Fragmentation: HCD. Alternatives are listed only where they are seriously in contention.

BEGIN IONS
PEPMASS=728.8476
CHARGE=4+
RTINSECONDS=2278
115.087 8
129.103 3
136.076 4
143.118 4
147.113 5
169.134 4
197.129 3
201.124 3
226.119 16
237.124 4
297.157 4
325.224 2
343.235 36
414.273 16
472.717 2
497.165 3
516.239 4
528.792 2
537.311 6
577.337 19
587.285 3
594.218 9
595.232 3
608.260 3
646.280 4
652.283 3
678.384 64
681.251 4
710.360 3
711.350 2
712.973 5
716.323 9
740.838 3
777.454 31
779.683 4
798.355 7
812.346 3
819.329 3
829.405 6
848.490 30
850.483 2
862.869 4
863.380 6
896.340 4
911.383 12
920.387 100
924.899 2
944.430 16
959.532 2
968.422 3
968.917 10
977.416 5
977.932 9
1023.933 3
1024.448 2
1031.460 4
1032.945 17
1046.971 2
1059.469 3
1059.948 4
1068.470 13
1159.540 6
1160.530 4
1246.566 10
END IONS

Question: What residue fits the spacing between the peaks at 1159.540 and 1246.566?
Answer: Between the peaks lies a gap of 87.026, matching serine (S), for which the residue mass is 87.032.

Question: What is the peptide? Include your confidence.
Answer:
1. SEDRVELDSQSPHDEDPQAVTYAPVK (secure)

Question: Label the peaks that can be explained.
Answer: b16++ (920.387), y6+ (678.384), y3+ (343.235), y7+ (777.454), y8+ (848.490), y5+ (577.337), b18++ (1032.945), y4+ (414.273), internal PQ (226.119), b8+ (944.430), b19++ (1068.470), b16-H2O++ (911.383), b11+ (1246.566), b17++ (968.917), internal PHDED (594.218), b6+ (716.323), b14++ (798.355), b7+ (829.405), y10++ (537.311), b10+ (1159.540), y1+ (147.113), internal PV-CO (169.134), b15++ (862.869), b19-NH3++ (1059.948), Imm-Y (136.076), b9++ (516.239), internal PQA (297.157), b9+ (1031.460), b17+++ (646.280), b13++ (740.838), internal HDED (497.165), internal PV (197.129), internal VT (201.124), b5+ (587.285), y1-H2O+ (129.103), b19-H2O++ (1059.469), b18-H2O++ (1023.933), y10-NH3++ (528.792), y9-NH3+ (959.532), y3-H2O+ (325.224), b8++ (472.717)

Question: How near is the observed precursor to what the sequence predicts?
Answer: The mass error is +4.8 ppm, as the calculated m/z is 728.8441.

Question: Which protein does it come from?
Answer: Leukocyte immunoglobulin-like receptor subfamily B member 3 (LILRB3, O75022), residues 522 to 547.

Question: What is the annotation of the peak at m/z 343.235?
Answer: The peak at m/z 343.235 belongs to y3+, i.e. the last 3 residues (PVK), charge 1+.

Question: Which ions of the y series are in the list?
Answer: y1, y3, y4, y5, y6, y7, y8 and y10.